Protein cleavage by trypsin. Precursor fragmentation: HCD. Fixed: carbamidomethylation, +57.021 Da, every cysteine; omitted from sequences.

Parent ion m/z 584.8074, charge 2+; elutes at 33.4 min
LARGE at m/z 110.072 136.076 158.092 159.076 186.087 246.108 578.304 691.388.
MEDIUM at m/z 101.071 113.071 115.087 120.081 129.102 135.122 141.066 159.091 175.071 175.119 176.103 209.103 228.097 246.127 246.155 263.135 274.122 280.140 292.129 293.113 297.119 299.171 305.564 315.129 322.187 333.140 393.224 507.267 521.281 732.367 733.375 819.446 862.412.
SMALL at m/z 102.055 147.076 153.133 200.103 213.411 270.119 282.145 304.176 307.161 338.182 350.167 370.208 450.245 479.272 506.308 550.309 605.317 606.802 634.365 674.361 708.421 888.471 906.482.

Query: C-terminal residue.
R (arginine).

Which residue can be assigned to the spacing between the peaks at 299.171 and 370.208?
The spacing comes out at 71.037. That corresponds to alanine (A), residue mass 71.037.

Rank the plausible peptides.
{"NALAHALQSSR(+0.98)": "90%"}

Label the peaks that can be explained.
m/z 101.07: immonium Q
m/z 110.07: immonium H
m/z 147.08: internal-SS-CO
m/z 158.09: a2
m/z 159.08: y1-NH3
m/z 175.07: internal-SS
m/z 176.10: y1
m/z 186.09: b2
m/z 209.10: internal-AH
m/z 246.11: y2-NH3
m/z 263.14: y2
m/z 280.14: internal-AHA
m/z 282.15: b3-NH3
m/z 299.17: b3
m/z 322.19: internal-LAH
m/z 333.14: y3-NH3
m/z 350.17: y3
m/z 370.21: b4
m/z 393.22: internal-ALAH
m/z 450.25: internal-HALQ
m/z 479.27: a5
m/z 507.27: b5
m/z 550.31: a6
m/z 578.30: b6
m/z 674.36: b7-NH3
m/z 691.39: b7
m/z 819.45: b8
m/z 888.47: b9-H2O
m/z 906.48: b9

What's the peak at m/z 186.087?
The ion b2 accounts for m/z 186.087: the first 2 residues (NA), charge 1+.

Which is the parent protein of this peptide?
Myosin-2 (Myh2, G3UW82), residues 1334 to 1344; number of other genes with the same peptide: 4.

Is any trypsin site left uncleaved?
None present.

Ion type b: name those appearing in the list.
b2, b3, b4, b5, b6, b7, b8 and b9.